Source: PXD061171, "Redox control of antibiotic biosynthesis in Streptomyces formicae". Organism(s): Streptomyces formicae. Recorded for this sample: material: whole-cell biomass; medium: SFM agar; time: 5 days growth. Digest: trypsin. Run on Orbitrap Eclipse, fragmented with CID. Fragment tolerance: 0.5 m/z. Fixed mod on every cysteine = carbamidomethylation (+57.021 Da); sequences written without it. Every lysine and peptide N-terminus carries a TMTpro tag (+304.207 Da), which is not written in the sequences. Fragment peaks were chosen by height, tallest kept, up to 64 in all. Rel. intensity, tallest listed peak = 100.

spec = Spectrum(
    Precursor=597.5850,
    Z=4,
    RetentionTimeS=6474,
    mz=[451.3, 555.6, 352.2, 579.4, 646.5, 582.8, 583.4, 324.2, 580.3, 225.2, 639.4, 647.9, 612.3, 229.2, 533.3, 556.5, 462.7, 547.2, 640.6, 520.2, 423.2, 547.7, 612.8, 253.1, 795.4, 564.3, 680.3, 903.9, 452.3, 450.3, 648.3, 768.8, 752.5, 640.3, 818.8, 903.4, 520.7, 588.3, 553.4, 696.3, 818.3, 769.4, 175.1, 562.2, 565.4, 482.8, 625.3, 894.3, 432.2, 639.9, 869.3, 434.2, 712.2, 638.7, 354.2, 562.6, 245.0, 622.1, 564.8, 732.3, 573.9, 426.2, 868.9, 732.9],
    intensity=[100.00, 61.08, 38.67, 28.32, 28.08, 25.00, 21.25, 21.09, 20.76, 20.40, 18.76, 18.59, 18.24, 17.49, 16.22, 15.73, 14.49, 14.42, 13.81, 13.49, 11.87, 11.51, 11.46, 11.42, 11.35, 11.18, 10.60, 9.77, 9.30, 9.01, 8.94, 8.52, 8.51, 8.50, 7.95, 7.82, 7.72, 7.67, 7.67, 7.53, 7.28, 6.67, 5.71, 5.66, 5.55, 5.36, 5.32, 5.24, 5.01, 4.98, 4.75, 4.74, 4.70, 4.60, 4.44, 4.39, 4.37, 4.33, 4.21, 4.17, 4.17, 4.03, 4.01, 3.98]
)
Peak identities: 451.3 (y1), 555.6 (b7^2+), 582.8 (y8^2+), 639.4 (y9^2+), 647.9 (b9^2+), 612.3 (b8^2+), 533.3 (b2), 795.4 (b4), 564.3 (y2), 680.3 (b3), 452.3 (y1 iso1), 768.8 (b11^2+), 752.5 (y4), 482.8 (y6^2+), 434.2 (b1), 868.9 (b13^2+)
Sequence: EVFDEDALAELVTSIK
Match confidence: 99%
Modifications: only the fixed ones
Calculated mass: 2386.3129 Da
Mass error: -0.8 ppm
Intensity explained: 40%
Bonds covered: 13 of 15